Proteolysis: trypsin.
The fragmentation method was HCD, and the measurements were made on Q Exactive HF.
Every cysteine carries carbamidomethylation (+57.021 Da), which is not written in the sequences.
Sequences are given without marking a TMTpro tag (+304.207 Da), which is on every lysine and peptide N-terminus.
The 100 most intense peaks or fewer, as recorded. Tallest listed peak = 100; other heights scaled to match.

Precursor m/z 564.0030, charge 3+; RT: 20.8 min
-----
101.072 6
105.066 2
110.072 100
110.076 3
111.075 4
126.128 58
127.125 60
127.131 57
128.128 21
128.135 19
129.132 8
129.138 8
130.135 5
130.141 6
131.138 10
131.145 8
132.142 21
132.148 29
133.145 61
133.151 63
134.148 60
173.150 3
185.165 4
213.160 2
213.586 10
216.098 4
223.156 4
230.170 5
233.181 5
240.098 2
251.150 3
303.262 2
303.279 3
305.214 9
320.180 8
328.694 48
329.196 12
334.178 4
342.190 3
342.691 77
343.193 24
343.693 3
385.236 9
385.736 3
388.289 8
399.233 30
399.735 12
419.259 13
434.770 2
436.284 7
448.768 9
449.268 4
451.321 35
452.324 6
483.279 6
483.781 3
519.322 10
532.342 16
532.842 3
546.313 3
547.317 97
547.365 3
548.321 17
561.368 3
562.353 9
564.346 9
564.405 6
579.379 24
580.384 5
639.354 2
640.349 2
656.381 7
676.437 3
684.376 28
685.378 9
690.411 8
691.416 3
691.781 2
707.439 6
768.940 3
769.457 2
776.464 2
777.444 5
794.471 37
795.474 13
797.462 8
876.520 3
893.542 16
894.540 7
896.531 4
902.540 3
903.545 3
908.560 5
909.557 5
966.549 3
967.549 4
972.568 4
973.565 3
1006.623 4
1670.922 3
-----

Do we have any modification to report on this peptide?
No modifications to list.

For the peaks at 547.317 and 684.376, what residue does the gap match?
The distance between the peaks is 137.059, which fits the residue mass of histidine (H), 137.059.

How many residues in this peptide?
It contains 9 residues.

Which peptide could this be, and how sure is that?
{"NQHLVSQQK": "confident, 99%"}

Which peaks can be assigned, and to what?
101.072 is immonium Q, 110.072 is immonium H, 111.075 is immonium H isotope, 126.128 is reporter, 127.125 is reporter, 127.131 is reporter, 128.128 is reporter, 128.135 is reporter, 129.132 is reporter, 129.138 is reporter, 130.135 is reporter, 130.141 is reporter, 131.138 is reporter, 131.145 is reporter, 132.142 is reporter, 132.148 is reporter, 133.145 is reporter, 133.151 is reporter, 134.148 is reporter, 185.165 is int LV-CO, 213.160 is int LV, 216.098 is int SQ, 223.156 is int HL-CO, 251.150 is int HL, 305.214 is tag ion, 334.178 is b3-NH3++, 342.691 is b3++, 343.193 is b3++ isotope, 343.693 is b3++ 2nd isotope, 399.233 is b4++, 399.735 is b4++ isotope, 419.259 is b1+, 448.768 is b5++, 449.268 is b5++ isotope, 451.321 is y1+, 452.324 is y1+ isotope, 483.279 is b6-H2O++, 483.781 is b6-H2O++ isotope, 519.322 is a2+, 547.317 is b2+, 548.321 is b2+ isotope, 561.368 is y2-H2O+, 562.353 is y2-NH3+, 579.379 is y2+, 580.384 is y2+ isotope, 656.381 is a3+, 684.376 is b3+, 685.378 is b3+ isotope, 690.411 is y3-NH3+, 691.416 is y3-NH3+ isotope, 707.439 is y3+, 776.464 is y4-H2O+, 777.444 is y4-NH3+, 794.471 is y4+, 795.474 is y4+ isotope, 797.462 is b4+, 876.520 is y5-NH3+, 893.542 is y5+, 894.540 is y5+ isotope, 896.531 is b5+, 1006.623 is y6+

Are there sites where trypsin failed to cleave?
Zero.

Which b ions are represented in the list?
b1, b2, b3, b4 and b5.

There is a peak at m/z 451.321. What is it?
m/z 451.321 is due to y1+, that is, the last residue (K), charge 1+.